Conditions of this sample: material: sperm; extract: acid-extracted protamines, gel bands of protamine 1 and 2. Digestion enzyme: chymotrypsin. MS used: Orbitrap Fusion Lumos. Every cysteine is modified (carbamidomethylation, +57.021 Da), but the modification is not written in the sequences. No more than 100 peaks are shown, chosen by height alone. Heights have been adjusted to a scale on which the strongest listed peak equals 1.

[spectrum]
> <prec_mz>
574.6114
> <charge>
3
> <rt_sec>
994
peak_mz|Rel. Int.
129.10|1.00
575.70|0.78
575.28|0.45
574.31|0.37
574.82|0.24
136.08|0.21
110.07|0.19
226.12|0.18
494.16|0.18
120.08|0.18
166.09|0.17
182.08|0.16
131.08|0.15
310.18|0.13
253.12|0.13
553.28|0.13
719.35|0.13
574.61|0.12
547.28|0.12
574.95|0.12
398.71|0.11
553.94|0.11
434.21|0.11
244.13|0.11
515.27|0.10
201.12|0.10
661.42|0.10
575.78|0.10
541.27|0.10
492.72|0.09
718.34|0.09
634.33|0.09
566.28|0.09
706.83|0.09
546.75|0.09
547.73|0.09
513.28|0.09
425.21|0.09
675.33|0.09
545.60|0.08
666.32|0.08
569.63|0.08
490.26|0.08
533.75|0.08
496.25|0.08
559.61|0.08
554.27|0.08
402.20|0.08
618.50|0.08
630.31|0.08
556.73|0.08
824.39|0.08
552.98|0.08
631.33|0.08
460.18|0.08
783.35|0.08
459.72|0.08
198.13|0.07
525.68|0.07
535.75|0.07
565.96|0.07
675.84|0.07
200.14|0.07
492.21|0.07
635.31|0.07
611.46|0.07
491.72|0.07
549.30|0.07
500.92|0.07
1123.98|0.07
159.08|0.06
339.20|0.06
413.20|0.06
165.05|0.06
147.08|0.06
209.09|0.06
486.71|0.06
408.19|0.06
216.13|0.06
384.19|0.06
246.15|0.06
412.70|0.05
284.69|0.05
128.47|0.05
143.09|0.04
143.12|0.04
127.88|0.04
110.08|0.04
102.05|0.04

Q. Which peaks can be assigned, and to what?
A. imm. H 110.07 | a2 131.08 | imm. Y 136.08 | y2-NH3 2+ 147.08 | b2 159.08 | y1 182.08 | y2 310.18 | b4-H2O 384.19 | b4 402.20 | b8 2+ 412.70 | y3 425.21 | b10 2+ 535.75 | y14 3+ 545.60 | y9 2+ 546.75 | precursor-CH4SO 3+ 553.28 | precursor 3+ 574.61 | precursor 3+ isotope 574.95 | b6 630.31 | y5-H2O 634.33 | y5-NH3 635.31 | b13 2+ 706.83 | y12 2+ 718.34 | b8 824.39

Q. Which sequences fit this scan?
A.
1. SAKDIDGHM[Oxidation]VNLDKY	0.99